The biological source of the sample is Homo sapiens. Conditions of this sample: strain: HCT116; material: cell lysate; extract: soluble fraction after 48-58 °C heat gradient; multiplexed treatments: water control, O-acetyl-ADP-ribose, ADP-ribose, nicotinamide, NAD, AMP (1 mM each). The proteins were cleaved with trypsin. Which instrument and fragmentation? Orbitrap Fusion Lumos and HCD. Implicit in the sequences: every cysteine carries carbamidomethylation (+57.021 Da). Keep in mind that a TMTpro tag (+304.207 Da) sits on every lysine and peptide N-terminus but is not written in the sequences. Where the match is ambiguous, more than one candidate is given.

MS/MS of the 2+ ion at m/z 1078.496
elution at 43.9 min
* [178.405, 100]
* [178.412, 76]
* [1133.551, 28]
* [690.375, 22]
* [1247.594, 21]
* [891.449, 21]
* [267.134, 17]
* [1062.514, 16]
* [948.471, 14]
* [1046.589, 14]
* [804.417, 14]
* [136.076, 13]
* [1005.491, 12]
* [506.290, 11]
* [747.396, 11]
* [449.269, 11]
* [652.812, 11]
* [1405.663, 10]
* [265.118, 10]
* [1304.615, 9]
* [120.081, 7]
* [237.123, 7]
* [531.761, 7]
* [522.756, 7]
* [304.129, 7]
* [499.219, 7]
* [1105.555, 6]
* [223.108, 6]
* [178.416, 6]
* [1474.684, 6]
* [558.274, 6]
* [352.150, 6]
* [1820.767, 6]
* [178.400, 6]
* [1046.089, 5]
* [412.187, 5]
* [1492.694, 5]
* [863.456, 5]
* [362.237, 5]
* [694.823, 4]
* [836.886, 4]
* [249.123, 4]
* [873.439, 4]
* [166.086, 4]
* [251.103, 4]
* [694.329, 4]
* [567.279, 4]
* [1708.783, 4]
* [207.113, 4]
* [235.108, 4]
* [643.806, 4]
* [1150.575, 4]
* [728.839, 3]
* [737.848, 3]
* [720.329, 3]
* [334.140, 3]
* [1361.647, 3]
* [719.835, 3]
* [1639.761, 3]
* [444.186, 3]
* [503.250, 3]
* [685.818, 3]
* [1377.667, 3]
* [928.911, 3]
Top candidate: GSGPSGGSGGGANGTSFSYTF
How sure: near certain, 99%
Other candidates: none close
Explained intensity: 53% | From protein: DnaJ homolog subfamily B member 1 (DNAJB1, P25685) | Location: 74-94 | Precursor neutral mass: 2154.977 Da | Termini: one end was not made by the enzyme
Labelled peaks:
1133.551	b12
690.375	b5
1247.594	b13
891.449	b8
267.134	y2
1062.514	b11
948.471	b9
804.417	b7
136.076	imm Y
1005.491	b10
506.290	b3
747.396	b6
449.269	b2
1405.663	b15
265.118	int YT
1304.615	b14
120.081	imm F
237.123	int YT-CO
499.219	y4-H2O
1105.555	a12
223.108	int SY-CO
1474.684	b16-H2O
352.150	int SYT
412.187	y3-H2O
1492.694	b16
863.456	a8
362.237	b1
249.123	y2-H2O
873.439	b8-H2O
166.086	y1
251.103	int SY
1708.783	b18-H2O
207.113	int SF-CO
235.108	int SF
334.140	int SYT-H2O
1639.761	b17
1377.667	a15